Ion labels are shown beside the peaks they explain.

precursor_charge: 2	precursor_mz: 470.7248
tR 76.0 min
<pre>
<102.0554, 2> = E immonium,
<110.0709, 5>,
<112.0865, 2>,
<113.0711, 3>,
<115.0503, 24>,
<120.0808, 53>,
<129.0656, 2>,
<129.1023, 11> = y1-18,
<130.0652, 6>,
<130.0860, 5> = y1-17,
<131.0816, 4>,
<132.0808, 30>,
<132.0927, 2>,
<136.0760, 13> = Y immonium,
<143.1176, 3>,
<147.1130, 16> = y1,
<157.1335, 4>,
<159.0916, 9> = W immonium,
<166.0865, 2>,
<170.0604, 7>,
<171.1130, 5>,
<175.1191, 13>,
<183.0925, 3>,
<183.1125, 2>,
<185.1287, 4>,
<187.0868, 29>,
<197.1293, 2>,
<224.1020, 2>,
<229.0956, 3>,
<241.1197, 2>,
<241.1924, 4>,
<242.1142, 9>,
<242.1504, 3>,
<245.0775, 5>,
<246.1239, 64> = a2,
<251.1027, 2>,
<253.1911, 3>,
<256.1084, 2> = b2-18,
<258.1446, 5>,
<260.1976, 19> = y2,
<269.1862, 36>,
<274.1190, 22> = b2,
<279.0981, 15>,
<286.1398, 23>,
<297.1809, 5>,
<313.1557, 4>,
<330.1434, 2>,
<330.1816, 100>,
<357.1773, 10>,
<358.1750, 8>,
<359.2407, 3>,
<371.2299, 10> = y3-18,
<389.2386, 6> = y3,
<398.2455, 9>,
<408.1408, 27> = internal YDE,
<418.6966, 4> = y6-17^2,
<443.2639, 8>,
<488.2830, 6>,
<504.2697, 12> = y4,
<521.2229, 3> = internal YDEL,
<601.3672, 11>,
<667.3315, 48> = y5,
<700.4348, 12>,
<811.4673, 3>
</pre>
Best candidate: SWYDELK [high, 99%]
Modified residues: none | Molecular formula: C44H61N9O14 | Error: +1.3 ppm | Matched intensity: 36% | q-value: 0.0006 | Precursor neutral mass: 939.435 Da

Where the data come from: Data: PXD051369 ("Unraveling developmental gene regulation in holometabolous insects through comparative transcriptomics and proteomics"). Organism of origin: Bombyx mori. Protein digestion was performed with trypsin. The fragmentation method was HCD, and the measurements were made on Orbitrap Exploris 480.